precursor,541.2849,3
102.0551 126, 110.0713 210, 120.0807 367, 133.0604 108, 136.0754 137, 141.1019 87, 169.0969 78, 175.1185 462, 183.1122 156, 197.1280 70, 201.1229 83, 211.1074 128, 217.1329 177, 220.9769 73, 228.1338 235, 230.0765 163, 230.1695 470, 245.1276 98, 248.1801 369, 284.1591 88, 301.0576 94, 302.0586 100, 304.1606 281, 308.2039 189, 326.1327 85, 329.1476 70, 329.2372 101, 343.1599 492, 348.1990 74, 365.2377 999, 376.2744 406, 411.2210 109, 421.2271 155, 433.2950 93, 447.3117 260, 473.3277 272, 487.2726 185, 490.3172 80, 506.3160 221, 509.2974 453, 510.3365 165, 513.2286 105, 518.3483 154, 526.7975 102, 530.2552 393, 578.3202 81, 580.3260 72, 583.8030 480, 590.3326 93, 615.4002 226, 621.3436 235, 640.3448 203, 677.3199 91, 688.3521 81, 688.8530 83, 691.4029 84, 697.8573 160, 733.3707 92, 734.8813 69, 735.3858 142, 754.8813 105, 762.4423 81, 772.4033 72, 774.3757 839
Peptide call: [TMT6plex]-LNDLYPFPEER (95%)
Modified residues: a TMT 6/10/11-plex tag on the N-terminus
Intensity explained: 30%
Organism: Oceanidesulfovibrio marinus
Neutral mass: 1620.833 Da
Order not fixed by the main ion series: L1-Y5, P8-E9
Fragment annotation: {"y6": 774.38, "NDL internal": 343.16, "tag ion": 230.17, "y1": 175.12, "y4": 530.26, "imm. F": 120.08, "y2": 304.16, "imm. Y": 136.08, "imm. E": 102.06, "y4-17": 513.23, "y5": 677.32}

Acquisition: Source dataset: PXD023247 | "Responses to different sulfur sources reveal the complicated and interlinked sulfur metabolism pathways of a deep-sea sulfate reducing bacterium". Sample from Oceanidesulfovibrio marinus. Experimental condition: run type: fraction series; strain: CS1; material: cells. The digestion used trypsin. Mass spectrometer Q Exactive Plus, fragmentation HCD.